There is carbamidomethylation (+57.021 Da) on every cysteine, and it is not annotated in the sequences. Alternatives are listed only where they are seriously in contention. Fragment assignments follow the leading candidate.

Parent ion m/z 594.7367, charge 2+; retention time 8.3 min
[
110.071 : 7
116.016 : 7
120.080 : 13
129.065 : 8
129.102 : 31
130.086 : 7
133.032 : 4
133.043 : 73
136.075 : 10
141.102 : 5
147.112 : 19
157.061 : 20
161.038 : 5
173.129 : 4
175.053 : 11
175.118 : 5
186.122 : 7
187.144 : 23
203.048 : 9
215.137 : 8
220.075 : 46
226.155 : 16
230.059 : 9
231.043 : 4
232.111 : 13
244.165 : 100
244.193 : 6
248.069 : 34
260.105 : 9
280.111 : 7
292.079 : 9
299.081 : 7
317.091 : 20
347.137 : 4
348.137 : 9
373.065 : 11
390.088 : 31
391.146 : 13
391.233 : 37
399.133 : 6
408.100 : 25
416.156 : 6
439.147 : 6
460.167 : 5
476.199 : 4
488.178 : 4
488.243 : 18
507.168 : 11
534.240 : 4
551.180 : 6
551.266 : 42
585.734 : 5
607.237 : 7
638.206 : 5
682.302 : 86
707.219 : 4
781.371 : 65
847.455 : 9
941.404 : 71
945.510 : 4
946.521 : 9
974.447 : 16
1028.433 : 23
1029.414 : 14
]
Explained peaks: {"147.11": "y1", "244.17": "y2", "391.23": "y3", "551.27": "y4", "682.30": "y5", "781.37": "y6", "941.40": "y7", "1028.43": "y8", "248.07": "b2", "408.10": "b3", "507.17": "b4", "638.21": "b5", "129.10": "y1-18", "130.09": "y1-17", "226.16": "y2-18", "534.24": "y4-17", "230.06": "b2-18", "390.09": "b3-18", "133.04": "a1", "220.08": "a2", "585.73": "prec-18^2+", "232.11": "internal CV-28", "260.11": "internal CV", "292.08": "internal MC", "347.14": "internal SCV", "391.15": "internal CVM", "439.15": "internal MCF", "120.08": "immonium F"}
Peptide call: CSCVMCFPK
Assignment confidence: 99%
Elemental formula: C48H77N13O14S4
Bonds covered: 8 of 8
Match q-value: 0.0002
Neutral mass: 1187.459 Da
Residues the ladder does not order: none

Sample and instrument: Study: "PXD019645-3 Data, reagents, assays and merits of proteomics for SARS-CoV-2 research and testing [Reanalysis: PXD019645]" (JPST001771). Experimental condition: material: cells. Protease for the digest: trypsin. Instrument used: Orbitrap Fusion Lumos.